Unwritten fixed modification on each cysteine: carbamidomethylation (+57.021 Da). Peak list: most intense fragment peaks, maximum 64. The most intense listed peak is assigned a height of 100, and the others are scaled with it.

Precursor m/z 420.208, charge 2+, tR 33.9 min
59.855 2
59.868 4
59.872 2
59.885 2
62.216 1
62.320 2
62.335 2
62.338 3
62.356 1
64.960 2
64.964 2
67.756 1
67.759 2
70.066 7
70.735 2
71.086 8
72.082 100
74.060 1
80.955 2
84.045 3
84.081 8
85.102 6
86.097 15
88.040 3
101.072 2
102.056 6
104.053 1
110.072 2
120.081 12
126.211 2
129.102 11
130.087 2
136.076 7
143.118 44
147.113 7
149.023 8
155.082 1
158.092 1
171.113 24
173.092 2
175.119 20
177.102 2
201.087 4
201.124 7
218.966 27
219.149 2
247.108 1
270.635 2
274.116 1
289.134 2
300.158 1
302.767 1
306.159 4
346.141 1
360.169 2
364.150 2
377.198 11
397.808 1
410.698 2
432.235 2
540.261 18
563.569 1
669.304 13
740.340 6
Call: VAEYAMR
Match confidence: 0.99
Modified residues: none | Elemental formula: C36H58N10O11S | Theoretical neutral mass: 838.4007 Da | Cleavages seen: 6 of 6 | Precursor neutral mass: 838.401 Da | Order not shown by the fragments: none
Fragment annotation: 72.082 = imm V; 84.045 = imm E-H2O; 102.056 = imm E; 104.053 = imm M; 136.076 = imm Y; 143.118 = a2; 158.092 = y1-NH3; 171.113 = b2; 173.092 = internal AE-CO; 175.119 = y1; 201.087 = internal AE; 270.635 = y4^2+; 289.134 = y2-NH3; 300.158 = b3; 306.159 = y2; 346.141 = internal AEY-H2O; 360.169 = y3-NH3; 364.150 = internal AEY; 377.198 = y3; 540.261 = y4; 669.304 = y5; 740.340 = y6

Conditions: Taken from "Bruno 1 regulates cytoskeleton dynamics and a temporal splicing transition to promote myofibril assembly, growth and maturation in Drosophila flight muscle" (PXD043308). Source species: Drosophila melanogaster. Experimental condition: material: flight muscle. Enzyme: trypsin. The mass spectrometer used was Q Exactive HF, with HCD as the fragmentation method.